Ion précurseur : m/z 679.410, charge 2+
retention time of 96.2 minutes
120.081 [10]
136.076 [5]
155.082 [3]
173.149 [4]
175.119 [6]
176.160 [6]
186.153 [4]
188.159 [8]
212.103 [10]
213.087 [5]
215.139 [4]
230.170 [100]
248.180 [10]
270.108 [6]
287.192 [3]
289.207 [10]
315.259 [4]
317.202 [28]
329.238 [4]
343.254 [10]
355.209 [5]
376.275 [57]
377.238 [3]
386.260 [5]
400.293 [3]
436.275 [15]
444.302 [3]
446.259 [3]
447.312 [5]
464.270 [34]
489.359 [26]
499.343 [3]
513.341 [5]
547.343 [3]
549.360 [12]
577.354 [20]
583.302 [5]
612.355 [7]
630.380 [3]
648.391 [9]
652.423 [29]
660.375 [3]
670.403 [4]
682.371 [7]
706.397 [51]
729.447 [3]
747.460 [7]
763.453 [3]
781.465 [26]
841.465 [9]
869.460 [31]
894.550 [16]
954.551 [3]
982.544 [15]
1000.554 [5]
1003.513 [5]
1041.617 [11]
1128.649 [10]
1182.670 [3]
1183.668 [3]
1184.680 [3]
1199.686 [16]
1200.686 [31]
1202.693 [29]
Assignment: [TMT6plex]-SFIEYLK[TMT6plex]
Match confidence: very high
Runners-up: nothing close
Modifications: a TMT 6/10/11-plex tag on the N-terminus and a TMT 6/10/11-plex tag on K7
Calculated monoisotopic mass: 1356.8059 Da
Share of listed intensity explained: 66%
Backbone bonds with an ion: 6 of 6
Source protein: Kinesin-like protein unc-104 (unc-104, A1ZAJ2)
Protein positions: 1043-1049
Organism: Drosophila melanogaster
Residues whose order the peaks leave open: none
Explained peaks: 120.081 F immonium, 136.076 Y immonium, 230.170 tag ion, 289.207 a(1), 317.202 b(1), 376.275 y(1), 436.275 a(2), 446.259 b(2)-18, 464.270 b(2), 489.359 y(2), 549.360 a(3), 577.354 b(3), 652.423 y(3), 670.403 precursor-18^2, 706.397 b(4), 763.453 y(4)-18, 781.465 y(4), 841.465 a(5), 869.460 b(5), 894.550 y(5), 954.551 a(6), 982.544 b(6), 1041.617 y(6)

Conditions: Sampled organism(s): Drosophila melanogaster. Conditions of this sample: run type: fraction series; strain: w1118; material: thorax (skeletal muscle), male; mixed conditions: age 1 week and 8 weeks; fraction: 9. Enzyme: trypsin. The instrument in this experiment was Orbitrap Fusion; ions were fragmented by HCD.